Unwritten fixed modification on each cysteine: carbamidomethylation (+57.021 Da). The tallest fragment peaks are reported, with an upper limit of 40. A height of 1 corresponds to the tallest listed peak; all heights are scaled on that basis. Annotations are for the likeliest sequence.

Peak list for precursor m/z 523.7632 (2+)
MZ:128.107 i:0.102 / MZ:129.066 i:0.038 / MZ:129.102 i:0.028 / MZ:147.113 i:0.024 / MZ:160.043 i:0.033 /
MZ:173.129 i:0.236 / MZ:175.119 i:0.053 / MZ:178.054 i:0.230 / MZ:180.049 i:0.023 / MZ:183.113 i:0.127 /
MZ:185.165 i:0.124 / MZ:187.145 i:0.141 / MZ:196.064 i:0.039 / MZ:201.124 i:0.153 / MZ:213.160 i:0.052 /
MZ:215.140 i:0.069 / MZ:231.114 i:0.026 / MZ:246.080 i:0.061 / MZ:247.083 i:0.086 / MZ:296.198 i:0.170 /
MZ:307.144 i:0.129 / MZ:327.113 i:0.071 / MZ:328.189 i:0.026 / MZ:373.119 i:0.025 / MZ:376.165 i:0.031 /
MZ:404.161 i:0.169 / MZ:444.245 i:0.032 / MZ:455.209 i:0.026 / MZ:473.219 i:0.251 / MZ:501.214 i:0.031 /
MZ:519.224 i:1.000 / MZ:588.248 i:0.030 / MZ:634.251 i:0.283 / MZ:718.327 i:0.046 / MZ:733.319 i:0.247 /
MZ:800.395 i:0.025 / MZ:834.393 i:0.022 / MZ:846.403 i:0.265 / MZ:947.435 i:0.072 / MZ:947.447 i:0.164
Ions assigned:
519.224,y4
634.251,y5
846.403,y7
733.319,y6
173.129,a2
296.198,b3-18
404.161,y3-18
947.447,y8
201.124,b2
187.145,TL-28 internal
307.144,y2
183.113,b2-18
185.165,LV-28 internal
215.140,TL internal
213.160,LV internal
501.214,y4-18
129.102,y1-18
328.189,LVD internal
373.119,PS(fo)C internal
147.113,y1
Possible sequences:
- VTLVDPS(fo)CK - fairly confident
PTMs: formylation on S7
Molecular formula: C44H75N11O16S
Monoisotopic mass: 1045.5114 Da
Matched intensity: 73%
Protein match: Melanoma-associated antigen B4 (Mageb4, A2A9R3)
Protein's organism: Mus musculus
Neutral mass: 1045.512 Da

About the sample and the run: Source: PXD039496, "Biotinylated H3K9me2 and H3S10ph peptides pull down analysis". organism=Mus musculus. Recorded for this sample: strain: EGFP-SSC cell line; material: spermatogonial stem cell lysate; treatment: H3K9me2 peptide bait; time: 48 h differentiation co-culture; extract: biotin-streptavidin peptide pull-down, on-bead digest. Protease used: trypsin. Mass spectrometer used: Orbitrap Fusion Lumos. Charge deconvolution was applied to those fragments whose charge was readable.